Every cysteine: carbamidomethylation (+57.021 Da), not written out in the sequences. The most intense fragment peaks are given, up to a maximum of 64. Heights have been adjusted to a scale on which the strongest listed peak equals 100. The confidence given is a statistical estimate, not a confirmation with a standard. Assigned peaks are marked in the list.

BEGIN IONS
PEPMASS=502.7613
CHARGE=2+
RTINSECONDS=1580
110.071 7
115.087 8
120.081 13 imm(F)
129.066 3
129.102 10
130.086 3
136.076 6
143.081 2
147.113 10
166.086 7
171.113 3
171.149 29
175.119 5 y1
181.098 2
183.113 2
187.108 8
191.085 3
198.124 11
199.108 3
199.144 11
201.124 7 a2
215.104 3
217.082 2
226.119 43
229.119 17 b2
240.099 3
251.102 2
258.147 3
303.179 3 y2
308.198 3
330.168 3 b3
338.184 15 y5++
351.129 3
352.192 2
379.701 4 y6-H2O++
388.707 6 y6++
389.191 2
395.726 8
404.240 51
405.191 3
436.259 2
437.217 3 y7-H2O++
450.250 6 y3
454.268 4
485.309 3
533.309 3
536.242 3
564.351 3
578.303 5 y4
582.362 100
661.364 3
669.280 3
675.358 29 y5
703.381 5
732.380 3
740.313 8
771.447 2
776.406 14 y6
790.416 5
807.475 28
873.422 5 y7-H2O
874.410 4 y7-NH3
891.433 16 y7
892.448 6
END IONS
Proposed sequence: IDTPQFQR
Posterior probability: 99%
Theoretical neutral mass: 1003.5087 Da
Explained intensity: 26%
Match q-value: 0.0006
Source protein: Deoxynucleoside triphosphate triphosphohydrolase SAMHD1 (Samhd1, Q60710)
Termini: one end was not made by the enzyme
Order not shown by the fragments: none

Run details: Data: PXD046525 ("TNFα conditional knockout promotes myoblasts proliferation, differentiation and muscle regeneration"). The analysed material came from Mus musculus. Recorded for this sample: material: primary myoblasts; genotype: floxed control (Tnf flox); time: 2 days differentiation; extract: cytoplasmic protein fraction. The digestion used trypsin. Acquisition: HCD on Orbitrap Exploris 480.